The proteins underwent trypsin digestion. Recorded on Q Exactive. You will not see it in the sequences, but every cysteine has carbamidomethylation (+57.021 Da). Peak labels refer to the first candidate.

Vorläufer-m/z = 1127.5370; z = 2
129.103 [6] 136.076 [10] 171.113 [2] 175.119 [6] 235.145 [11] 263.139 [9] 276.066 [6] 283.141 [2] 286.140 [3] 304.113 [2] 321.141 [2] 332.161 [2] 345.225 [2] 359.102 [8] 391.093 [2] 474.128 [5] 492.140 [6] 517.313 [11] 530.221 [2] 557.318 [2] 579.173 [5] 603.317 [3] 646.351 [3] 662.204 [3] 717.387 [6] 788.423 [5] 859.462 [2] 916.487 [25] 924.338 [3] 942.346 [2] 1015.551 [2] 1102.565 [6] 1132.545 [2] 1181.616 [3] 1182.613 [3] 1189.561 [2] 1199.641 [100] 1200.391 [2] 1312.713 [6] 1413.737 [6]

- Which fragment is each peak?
  y1 175.119, y3 345.225, y5 517.313, y6 646.351, y7 717.387, y8 788.423, y9 859.462, y10 916.487, y11 1015.551, y12 1102.565, y13 1199.641, y14 1312.713, b2 263.139, b8 942.346, y13-H2O 1181.616, y13-NH3 1182.613, b3-H2O 332.161, b8-H2O 924.338, a2 235.145, int GL 171.113, int DC 276.066, int STD 304.113, int DCD 391.093, int TDCD 492.140, imm Y 136.076

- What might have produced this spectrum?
  VYSTDCDTLPSVGAAAEATGLR
Reliability: confident, 99%
Not ruled out: -

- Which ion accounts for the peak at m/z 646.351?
  m/z 646.351 is y6: the last 6 residues (EATGLR), charge 1+.

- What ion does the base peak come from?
  m/z 1199.641 = y13; the last 13 residues (PSVGAAAEATGLR), charge 1+.